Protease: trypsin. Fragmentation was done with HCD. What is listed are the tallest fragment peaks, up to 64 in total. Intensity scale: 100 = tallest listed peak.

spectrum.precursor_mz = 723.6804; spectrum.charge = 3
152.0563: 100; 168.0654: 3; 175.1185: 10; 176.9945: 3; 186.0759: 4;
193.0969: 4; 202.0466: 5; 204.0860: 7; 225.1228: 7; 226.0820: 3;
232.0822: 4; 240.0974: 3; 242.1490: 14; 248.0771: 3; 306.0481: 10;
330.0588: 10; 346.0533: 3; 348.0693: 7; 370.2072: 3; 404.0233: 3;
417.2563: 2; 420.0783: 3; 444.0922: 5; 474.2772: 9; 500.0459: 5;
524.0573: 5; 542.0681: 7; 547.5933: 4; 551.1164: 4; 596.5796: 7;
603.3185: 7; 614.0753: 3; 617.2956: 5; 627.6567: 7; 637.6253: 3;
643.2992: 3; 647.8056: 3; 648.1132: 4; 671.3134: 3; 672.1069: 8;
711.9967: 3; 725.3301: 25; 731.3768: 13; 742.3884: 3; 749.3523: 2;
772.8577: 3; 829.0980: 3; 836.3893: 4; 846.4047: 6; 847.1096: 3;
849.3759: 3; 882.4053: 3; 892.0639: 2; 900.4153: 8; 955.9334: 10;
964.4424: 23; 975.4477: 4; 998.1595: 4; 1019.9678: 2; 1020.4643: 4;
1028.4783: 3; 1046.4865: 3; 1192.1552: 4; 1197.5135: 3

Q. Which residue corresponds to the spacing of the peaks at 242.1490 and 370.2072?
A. Gap 128.0582: glutamine (Q), residue mass 128.0586.

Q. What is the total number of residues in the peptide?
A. Residue count: 20.

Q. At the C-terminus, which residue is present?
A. Arginine (R)

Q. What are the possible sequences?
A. LQQQQRPEDAEDGAEGGGKR
Confidence: confident, 99%

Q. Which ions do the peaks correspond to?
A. 175.12: y1, 225.12: b2-NH3, 242.15: b2, 370.21: b3, 417.26: y4, 474.28: y5, 603.32: y6, 643.30: y18+++, 731.38: y8, 836.39: y16++, 846.40: y9, 900.42: y17++, 955.93: y18-NH3++, 964.44: y18++, 975.45: y10, 1019.97: y19-NH3++, 1020.46: y19-NH3++ isotope, 1028.48: y19++, 1046.49: y11